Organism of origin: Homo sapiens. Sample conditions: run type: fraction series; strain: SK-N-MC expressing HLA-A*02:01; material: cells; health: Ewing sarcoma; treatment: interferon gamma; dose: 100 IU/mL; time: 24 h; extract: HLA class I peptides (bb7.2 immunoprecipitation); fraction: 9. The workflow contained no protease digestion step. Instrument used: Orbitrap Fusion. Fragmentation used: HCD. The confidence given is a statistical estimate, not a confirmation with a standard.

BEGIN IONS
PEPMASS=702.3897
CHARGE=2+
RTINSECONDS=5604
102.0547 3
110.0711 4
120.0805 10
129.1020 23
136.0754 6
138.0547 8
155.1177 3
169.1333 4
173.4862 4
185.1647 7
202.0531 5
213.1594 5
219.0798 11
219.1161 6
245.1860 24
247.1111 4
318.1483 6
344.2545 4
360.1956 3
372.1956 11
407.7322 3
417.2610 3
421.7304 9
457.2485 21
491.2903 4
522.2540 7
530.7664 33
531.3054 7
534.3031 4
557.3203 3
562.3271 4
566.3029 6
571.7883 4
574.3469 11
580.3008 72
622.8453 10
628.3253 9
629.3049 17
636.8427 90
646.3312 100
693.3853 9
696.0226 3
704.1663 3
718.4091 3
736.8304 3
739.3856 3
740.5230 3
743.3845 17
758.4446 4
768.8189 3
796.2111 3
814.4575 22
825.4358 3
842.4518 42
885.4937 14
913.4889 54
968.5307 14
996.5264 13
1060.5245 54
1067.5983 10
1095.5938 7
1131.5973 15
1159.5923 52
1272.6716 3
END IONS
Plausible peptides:
* RLFNDPVAM(ox)VLL - 99%
Mods: oxidation on M9; Theoretical neutral mass: 1402.7643 Da; Measured neutral mass: 1402.765 Da; Residues the ladder does not order: R1-F3
Ions assigned: immonium F = 120.0805 | internal VL-CO = 185.1647 | internal VL = 213.1594 | internal AM(ox) = 219.0798 | internal M(ox)V-CO = 219.1161 | y2+ = 245.1860 | internal M(ox)V = 247.1111 | internal VAM(ox) = 318.1483 | y3+ = 344.2545 | internal M(ox)VL = 360.1956 | b6++ = 372.1956 | b3+ = 417.2610 | b7++ = 421.7304 | b8++ = 457.2485 | y4+ = 491.2903 | b9-NH3++ = 522.2540 | b9++ = 530.7664 | b4+ = 531.3054 | y5+ = 562.3271 | b10-NH3++ = 571.7883 | b10++ = 580.3008 | b5-H2O+ = 628.3253 | b5-NH3+ = 629.3049 | b11++ = 636.8427 | b5+ = 646.3312 | precursor-H2O++ = 693.3853 | b6+ = 743.3845 | y7+ = 758.4446 | a7+ = 814.4575 | b7+ = 842.4518 | a8+ = 885.4937 | b8+ = 913.4889 | b9-CH4SO+ = 996.5264 | b9+ = 1060.5245 | b10-CH4SO+ = 1095.5938 | a10+ = 1131.5973 | b10+ = 1159.5923 | b11+ = 1272.6716